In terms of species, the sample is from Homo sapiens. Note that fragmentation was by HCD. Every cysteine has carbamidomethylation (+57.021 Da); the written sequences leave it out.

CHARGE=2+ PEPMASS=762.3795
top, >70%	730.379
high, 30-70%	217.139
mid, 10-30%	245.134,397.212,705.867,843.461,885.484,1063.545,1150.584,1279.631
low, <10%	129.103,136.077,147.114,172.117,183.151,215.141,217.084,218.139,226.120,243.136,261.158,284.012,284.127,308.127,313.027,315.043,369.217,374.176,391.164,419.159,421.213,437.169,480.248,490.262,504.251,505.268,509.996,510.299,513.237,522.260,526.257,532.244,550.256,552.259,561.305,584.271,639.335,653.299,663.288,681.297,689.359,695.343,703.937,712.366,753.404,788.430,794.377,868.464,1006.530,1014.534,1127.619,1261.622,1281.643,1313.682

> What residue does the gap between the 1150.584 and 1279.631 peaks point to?
Gap of 129.047 observed, consistent with residue mass 129.043 for glutamate (E).

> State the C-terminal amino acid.
Lysine, K.

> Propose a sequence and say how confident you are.
MLESGYIPQGTEAK
Posterior probability: 0.99
Other candidates: none close

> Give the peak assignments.
129.103,y1-H2O
136.077,Y immonium
147.114,y1
215.141,internal LE-CO
217.084,internal ES
217.139,a2
226.120,internal PQ
243.136,internal LE
245.134,b2
308.127,internal SGY
374.176,b3
421.213,internal SGYI
437.169,internal ESGY
505.268,y5
513.237,internal PQGTE
584.271,internal PQGTEA
653.299,a6
663.288,b6-H2O
681.297,b6
712.366,y7-H2O
730.379,y7
794.377,b7
843.461,y8
1006.530,y9
1063.545,y10
1150.584,y11
1261.622,y12-H2O
1279.631,y12

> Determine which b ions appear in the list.
b2, b3, b6 and b7.

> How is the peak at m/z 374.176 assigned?
The signal at m/z 374.176 corresponds to b3, namely the first 3 residues (MLE), charge 1+.

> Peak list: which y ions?
y1, y5, y7, y8, y9, y10, y11 and y12.